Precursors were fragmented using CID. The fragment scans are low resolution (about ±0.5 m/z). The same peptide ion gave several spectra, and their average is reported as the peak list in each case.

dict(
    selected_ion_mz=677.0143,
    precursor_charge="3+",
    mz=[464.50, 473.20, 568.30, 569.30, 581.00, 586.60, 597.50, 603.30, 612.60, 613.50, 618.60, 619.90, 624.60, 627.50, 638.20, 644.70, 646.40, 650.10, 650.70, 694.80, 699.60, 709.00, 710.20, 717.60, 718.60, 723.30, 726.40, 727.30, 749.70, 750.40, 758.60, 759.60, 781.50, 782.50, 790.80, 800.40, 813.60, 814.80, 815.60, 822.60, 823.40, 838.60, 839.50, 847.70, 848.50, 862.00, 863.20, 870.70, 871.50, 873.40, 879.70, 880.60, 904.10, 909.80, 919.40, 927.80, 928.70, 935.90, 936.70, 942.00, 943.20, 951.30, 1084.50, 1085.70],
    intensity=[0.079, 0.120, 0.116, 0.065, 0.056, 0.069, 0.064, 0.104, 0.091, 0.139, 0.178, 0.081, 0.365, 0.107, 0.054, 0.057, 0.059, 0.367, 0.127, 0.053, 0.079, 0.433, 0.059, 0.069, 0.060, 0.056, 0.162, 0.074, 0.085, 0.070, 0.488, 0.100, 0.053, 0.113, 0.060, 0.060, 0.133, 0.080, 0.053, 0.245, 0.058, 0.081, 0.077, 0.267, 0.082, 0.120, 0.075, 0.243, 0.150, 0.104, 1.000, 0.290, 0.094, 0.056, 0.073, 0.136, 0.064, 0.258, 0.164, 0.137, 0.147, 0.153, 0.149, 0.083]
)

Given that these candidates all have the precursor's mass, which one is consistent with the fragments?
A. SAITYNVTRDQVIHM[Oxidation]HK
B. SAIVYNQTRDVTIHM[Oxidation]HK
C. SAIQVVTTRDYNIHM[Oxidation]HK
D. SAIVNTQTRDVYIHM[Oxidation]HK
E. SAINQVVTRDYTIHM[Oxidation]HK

Option: E; peptide: SAINQVVTRDYTIHM[Oxidation]HK.

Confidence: 99%
Peak annotations:
* 879.70 = y_14++
* 758.60 = y_12++
* 709.00 = y_11++
* 624.60 = b_11++ or y_15+++
* 822.60 = y_13++
* 1084.50 = b_10
* 613.50 = b_6
* 942.00 = b_16++
* 813.60 = b_8
* 473.20 = y_11+++ or y_7++
* 568.30 = y_4
* 782.50 = y_6
* 873.40 = b_15++
* 1085.70 = b_10 13C